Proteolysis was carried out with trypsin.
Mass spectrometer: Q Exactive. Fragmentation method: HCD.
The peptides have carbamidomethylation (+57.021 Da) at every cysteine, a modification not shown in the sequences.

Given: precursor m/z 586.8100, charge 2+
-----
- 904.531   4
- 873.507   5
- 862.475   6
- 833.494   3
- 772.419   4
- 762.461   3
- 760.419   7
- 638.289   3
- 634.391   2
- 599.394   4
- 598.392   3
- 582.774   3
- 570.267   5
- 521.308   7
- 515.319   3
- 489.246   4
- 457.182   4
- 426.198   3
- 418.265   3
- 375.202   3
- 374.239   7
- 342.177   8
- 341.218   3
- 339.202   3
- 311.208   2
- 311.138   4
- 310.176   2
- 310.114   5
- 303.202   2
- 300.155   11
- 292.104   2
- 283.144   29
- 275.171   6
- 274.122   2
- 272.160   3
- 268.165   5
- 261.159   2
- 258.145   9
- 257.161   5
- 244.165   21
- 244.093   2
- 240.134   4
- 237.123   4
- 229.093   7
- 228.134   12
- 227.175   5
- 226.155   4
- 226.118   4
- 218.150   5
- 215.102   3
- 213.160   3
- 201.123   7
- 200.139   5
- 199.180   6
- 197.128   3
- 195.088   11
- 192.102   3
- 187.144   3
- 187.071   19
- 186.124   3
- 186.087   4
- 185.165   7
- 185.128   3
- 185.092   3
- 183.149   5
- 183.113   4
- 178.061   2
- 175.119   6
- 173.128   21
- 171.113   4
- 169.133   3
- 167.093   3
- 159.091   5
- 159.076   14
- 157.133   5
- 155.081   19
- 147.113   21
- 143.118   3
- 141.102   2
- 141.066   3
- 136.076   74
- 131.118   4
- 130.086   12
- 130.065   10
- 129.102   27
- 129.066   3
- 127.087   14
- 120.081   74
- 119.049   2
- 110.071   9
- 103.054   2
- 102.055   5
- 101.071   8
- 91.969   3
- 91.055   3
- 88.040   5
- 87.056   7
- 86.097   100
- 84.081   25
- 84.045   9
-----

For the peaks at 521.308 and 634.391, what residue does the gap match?
The distance between the peaks is 113.083, which fits the residue mass of leucine or isoleucine (L/I), 113.084.

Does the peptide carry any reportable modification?
No, nothing to report.

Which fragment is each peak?
y1 +K = 147.113; y2 +Q = 275.171; y3 +V = 374.239; y4 +F = 521.308; y4++ = 261.159; y5 +I = 634.391; y7 +NN = 862.475; b2 +FY = 311.138; y1-H2O = 129.102; y1-NH3 = 130.086; y2-H2O = 257.161; y2-NH3 = 258.145; a2 = 283.144; int. NI-CO = 200.139; int. NI = 228.134; int. NN = 229.093; int. NNI = 342.177; int. NIF = 375.202; int. NNIF = 489.246; imm Q-NH3 = 84.045; imm K-NH3 = 84.081; imm L/I = 86.097; imm N = 87.056; imm Q = 101.071; imm F = 120.081; imm Y = 136.076

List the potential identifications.
FYNNIFVQK
Confidence in the match: 0.99

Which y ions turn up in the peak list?
y1, y2, y3, y4, y5 and y7.